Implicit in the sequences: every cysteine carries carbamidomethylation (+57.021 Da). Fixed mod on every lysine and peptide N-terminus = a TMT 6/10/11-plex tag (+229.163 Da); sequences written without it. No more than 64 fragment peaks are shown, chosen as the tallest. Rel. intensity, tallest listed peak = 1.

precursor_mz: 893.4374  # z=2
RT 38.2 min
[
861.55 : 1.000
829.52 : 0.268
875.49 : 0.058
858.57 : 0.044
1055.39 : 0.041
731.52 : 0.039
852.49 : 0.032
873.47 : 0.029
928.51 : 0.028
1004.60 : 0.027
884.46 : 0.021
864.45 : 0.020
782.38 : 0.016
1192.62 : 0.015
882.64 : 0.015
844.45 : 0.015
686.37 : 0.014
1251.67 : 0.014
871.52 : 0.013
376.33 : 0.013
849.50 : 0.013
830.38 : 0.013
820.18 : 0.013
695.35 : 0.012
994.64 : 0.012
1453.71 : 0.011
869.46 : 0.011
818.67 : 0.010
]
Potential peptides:
1) AGLGSAGDM[+15.9949]TLSM[+15.9949]TGR: 0.60
Labelled peaks: 858.57 b8 | 928.51 y8 | 884.46 p-H2O²⁺ | 1453.71 b13

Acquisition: The sample was prepared from Homo sapiens. The sample: run type: fraction series; strain: Jurkat; material: cells; health: T-cell acute lymphoblastic leukemia cell line; time: 4 hours; tmt channels: vehicle (DMSO) x3, ALV1 1 µM, ALV2 1 µM; fraction: 17. Proteins were proteolysed with trypsin. Setup: Orbitrap Fusion Lumos, CID. MS2 resolution: low (0.5 m/z tolerance).